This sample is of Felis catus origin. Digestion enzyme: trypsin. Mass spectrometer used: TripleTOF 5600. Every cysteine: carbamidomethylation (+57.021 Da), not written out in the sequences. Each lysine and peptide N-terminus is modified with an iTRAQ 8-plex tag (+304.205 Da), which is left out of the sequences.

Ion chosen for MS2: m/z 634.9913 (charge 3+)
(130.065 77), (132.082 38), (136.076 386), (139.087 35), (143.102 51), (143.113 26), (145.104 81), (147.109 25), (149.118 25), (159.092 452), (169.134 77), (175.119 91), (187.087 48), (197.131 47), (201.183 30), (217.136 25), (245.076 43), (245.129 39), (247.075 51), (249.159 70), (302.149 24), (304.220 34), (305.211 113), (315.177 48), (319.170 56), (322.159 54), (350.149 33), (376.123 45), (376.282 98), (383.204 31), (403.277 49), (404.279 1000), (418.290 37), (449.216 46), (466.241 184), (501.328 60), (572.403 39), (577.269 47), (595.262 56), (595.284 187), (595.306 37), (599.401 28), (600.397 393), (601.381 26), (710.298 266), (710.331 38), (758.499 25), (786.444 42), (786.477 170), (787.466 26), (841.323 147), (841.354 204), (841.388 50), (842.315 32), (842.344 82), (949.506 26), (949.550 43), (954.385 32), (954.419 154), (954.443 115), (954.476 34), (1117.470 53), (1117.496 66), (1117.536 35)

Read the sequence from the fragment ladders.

Precursor m/z 634.9913 at 3+ works out to 1901.952 Da neutral mass.

y series | from C-terminus | start H2O + H+ (19.018):
y1 175.119: +156.101 = R
y3 319.170: +144.051 = a mass that would fit G + S
y4 466.241: +147.071 = F
y5 595.284: +129.043 = E
y6 710.298: +115.014 = D
y7 841.354: +131.056 = M
y8 954.443: +113.089 = L/I
y9 1117.496: +163.053 = Y
Whole peptide (MH+) minus the last y ion: 785.46 = a gap, left open

The b ladder begins at 1.007 (a proton) and is read from the N-terminus:
b1 404.279: +403.272 = V with the terminal +304.21
b2 501.328: +97.049 = P
b3 600.397: +99.069 = V
b4 786.477: +186.080 = W
b5 949.550: +163.073 = Y

Sequence with mass gaps: VPVWYLMDEF<gap 144.051>R. Leu and Ile weigh the same, so both are written L.

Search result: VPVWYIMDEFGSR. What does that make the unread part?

GS weighs 144.053, for the gap of 144.051.
The peptide's calculated mass is 1901.965 Da.

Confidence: 99%
Ion assignments: 136.08 (imm Y), 159.09 (imm W), 175.12 (y1), 245.08 (int DE), 245.13 (y2-NH3), 247.08 (int MD), 302.15 (y3-NH3), 305.21 (intact tag), 319.17 (y3), 350.15 (int WY), 376.28 (a1), 383.20 (int PVW), 404.28 (b1), 449.22 (y4-NH3), 466.24 (y4), 501.33 (b2), 572.40 (a3), 577.27 (y5-H2O), 595.28 (y5), 600.40 (b3), 710.30 (y6), 786.48 (b4), 841.35 (y7), 949.55 (b5), 954.44 (y8), 1117.50 (y9)